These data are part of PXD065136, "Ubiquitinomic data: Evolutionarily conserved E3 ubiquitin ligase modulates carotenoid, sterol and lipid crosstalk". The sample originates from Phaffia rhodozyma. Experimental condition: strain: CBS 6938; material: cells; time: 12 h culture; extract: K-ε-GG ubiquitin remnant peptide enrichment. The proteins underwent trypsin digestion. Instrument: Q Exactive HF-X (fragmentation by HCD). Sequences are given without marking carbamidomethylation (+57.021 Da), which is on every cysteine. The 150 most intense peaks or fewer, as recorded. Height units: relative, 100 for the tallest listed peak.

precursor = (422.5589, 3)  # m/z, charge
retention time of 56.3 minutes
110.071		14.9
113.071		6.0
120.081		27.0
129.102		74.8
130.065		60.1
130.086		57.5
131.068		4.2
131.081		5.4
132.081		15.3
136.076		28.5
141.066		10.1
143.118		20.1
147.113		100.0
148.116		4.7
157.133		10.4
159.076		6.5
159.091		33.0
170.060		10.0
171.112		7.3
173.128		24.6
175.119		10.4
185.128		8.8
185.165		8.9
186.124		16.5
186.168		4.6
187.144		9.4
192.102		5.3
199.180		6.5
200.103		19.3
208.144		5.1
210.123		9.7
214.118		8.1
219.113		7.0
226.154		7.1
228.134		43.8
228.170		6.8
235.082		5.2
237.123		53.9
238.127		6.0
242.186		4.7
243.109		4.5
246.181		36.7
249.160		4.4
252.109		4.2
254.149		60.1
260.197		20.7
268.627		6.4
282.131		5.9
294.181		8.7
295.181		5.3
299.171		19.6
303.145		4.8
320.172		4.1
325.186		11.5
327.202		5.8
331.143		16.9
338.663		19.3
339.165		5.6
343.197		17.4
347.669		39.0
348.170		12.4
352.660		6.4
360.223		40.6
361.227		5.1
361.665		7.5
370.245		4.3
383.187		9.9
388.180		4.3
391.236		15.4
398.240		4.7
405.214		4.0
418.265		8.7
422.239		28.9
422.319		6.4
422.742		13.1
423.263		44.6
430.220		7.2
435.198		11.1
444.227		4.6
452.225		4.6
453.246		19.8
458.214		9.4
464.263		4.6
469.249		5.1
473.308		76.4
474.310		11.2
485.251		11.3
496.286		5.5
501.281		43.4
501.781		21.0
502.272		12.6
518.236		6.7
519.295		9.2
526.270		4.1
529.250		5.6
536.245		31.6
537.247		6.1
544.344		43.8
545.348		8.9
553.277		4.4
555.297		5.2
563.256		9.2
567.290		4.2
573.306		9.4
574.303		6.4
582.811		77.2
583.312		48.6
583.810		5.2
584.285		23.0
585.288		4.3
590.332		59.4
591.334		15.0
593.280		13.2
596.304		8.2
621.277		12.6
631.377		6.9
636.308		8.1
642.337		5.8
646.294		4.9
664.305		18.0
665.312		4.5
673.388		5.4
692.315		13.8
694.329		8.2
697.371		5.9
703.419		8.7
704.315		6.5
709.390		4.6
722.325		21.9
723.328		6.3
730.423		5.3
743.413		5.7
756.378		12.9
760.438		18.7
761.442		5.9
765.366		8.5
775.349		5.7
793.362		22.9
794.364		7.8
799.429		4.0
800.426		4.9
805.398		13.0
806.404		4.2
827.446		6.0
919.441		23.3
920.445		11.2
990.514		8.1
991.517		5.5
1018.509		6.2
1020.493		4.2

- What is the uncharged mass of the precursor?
  The neutral mass is 1264.655 Da, from (m/z − 1.00728) × 3.

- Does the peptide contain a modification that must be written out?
  No, nothing to report.

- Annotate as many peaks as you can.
  147.11: y1, 246.18: y2, 360.22: y3, 473.31: y4, 544.34: y5, 730.42: y6, 501.28: y8^2+, 582.81: y9^2+, 536.25: b4, 268.63: b4^2+, 722.33: b5, 361.67: b5^2+, 793.36: b6, 1020.49: b8, 129.10: y1-18, 130.09: y1-17, 228.17: y2-18, 343.20: y3-17, 827.45: y7-18, 518.24: b4-18, 704.32: b5-18, 352.66: b5-18^2+, 775.35: b6-18, 388.18: b6-18^2+, 237.12: a2, 694.33: a5, 765.37: a6, 299.17: int ALN, 327.20: int LNV, 398.24: int ALNV, 435.20: int YRD, 458.21: int RDW, 485.25: int WALN, 529.25: int RDWA, 621.28: int YRDW, 136.08: immonium Y, 159.09: immonium W, 148.12: y1 iso1, 238.13: a2 iso1, 361.23: y3 iso1, 474.31: y4 iso1, 501.78: y8^2+ iso1, 537.25: b4 iso1, 545.35: y5 iso1, 583.31: y9^2+ iso1, 583.81: y9^2+ iso2, 723.33: b5 iso1, 794.36: b6 iso1

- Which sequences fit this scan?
    TYRDWALNVK (prob. 99%)

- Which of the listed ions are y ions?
  y1, y2, y3, y4, y5, y6, y8 and y9.

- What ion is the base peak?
  m/z: 147.113 | Ion: y1 | Description: the last residue (K), charge 1+

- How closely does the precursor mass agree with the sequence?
  The calculated m/z comes out at 422.5594, for an error of -1.2 ppm.

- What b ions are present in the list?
  b4, b5, b6 and b8.